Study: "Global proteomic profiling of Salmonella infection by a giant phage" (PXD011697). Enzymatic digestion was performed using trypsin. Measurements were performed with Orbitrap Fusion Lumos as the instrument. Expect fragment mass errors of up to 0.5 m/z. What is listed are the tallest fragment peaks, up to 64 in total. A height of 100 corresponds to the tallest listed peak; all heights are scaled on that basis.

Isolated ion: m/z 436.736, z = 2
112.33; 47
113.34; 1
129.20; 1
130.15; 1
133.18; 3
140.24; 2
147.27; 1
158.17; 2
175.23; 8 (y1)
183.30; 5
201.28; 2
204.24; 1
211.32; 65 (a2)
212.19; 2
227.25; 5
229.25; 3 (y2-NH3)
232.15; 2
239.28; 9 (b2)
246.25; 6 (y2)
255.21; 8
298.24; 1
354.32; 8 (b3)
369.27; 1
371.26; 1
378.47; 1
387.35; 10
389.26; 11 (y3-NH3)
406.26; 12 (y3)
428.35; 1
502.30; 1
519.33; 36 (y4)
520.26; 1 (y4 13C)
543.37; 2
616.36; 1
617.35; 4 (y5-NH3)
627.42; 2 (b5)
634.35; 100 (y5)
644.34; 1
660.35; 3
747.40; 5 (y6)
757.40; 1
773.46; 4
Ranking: {"(+26.02)-VLDIC(+57.02)AR": 0.85}
Calculated monoisotopic mass: 871.4586 Da
Explained intensity: 71%
Backbone bonds with an ion: 6 of 6
Precursor neutral mass: 871.457 Da
Order not fixed by the main ion series: none